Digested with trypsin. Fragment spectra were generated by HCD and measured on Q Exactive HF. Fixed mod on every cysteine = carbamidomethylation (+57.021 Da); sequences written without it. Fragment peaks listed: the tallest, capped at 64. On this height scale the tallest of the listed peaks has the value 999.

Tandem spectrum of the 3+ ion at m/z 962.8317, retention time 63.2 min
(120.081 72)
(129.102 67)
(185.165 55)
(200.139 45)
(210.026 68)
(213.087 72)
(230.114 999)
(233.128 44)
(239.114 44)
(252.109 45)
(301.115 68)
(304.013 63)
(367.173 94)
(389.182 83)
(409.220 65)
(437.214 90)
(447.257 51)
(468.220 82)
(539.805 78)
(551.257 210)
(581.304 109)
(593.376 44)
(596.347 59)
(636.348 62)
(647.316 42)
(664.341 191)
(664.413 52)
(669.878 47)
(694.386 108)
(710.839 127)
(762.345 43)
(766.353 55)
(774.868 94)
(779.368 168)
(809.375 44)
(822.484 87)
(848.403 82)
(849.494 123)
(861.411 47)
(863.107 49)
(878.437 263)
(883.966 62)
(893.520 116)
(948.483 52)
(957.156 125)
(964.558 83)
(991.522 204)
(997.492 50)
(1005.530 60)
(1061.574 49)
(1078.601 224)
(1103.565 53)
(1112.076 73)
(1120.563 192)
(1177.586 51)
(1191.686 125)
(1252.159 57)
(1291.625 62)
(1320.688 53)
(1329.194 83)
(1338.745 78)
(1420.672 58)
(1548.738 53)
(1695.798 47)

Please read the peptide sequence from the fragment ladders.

Given a precursor m/z of 962.8317 and a charge of 3+, the neutral mass equals 2885.473 Da.

y fragments, read from the C-terminus, starting with one water and one proton (19.018):
y2 230.114: +211.096 = possibly N + P (order not shown)
y3 367.173: +137.059 = H
y4 468.220: +101.047 = T
y5 581.304: +113.084 = L/I
y6 694.386: +113.082 = L/I
y7 822.484: +128.098 = K
y8 893.520: +71.036 = A
y9 964.558: +71.038 = A
y10 1078.601: +114.043 = N
y11 1191.686: +113.085 = L/I
y12 1338.745: +147.059 = F
Between the last y ion and the whole peptide (MH+): 1547.74 = unidentified residues

From a start of one proton (1.007), the b ions read from the N-terminal end:
b(n) 437.214: +436.207 = unidentified residues
b(n) 551.257: +114.043 = N
b(n) 664.341: +113.084 = L/I
b(n) 779.368: +115.027 = D
b(n) 878.437: +99.069 = V
b(n) 991.522: +113.085 = L/I
b(n) 1120.563: +129.041 = E
b(n) 1177.586: +57.023 = G
b(n) 1291.625: +114.039 = N
b(n) 1420.672: +129.047 = E
b(n) 1548.738: +128.066 = Q
b(n) 1695.798: +147.060 = F

Reading, N- to C-terminus: [gap 436.207]NLDVLEGNEQFLNAAKLLTH[gap 211.096] (unresolved stretches are given as masses). L is written for L/I.

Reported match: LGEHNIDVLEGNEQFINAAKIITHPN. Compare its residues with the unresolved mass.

LGEH weighs 436.207, for the gap of 436.207.
PN weighs 211.096, for the gap of 211.096.
Peptide mass: 2885.467 Da (calculated).

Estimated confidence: high, 99%
Explained peaks: 230.114 (y(2)), 878.437 (b(8)), 1078.601 (y(10)), 551.257 (b(5)), 991.522 (b(9)), 1120.563 (b(10)), 664.341 (b(6)), 779.368 (b(7)), 710.839 (b(13)^2+), 1191.686 (y(11)), 957.156 (precursor-17^3+), 893.520 (y(8)), 581.304 (y(5)), 694.386 (y(6)), 367.173 (y(3)), 774.868 (b(14)^2+), 437.214 (b(4)), 822.484 (y(7)), 1329.194 (b(24)^2+), 964.558 (y(9)), 468.220 (y(4)), 848.403 (b(15)^2+), 1338.745 (y(12)), 539.805 (y(10)^2+), 1112.076 (y(20)^2+), 120.081 (imm. F), 213.087 (y(2)-17), 301.115 (int(EGN)), 409.220 (a(4)), 636.348 (a(6)), 1291.625 (b(12)), 883.966 (y(16)^2+), 596.347 (y(11)^2+), 1420.672 (b(13)), 766.353 (b(14)-17^2+), 1103.565 (y(20)-17^2+), 1548.738 (b(14)), 948.483 (y(17)^2+), 1177.586 (b(11)), 997.492 (b(18)^2+), 1061.574 (y(10)-17), 669.878 (y(12)^2+), 1695.798 (b(15)), 861.411 (b(8)-17), 252.109 (int(HN)), 200.139 (int(AK)), 239.114 (int(TH)), 762.345 (b(7)-17), 647.316 (b(6)-17)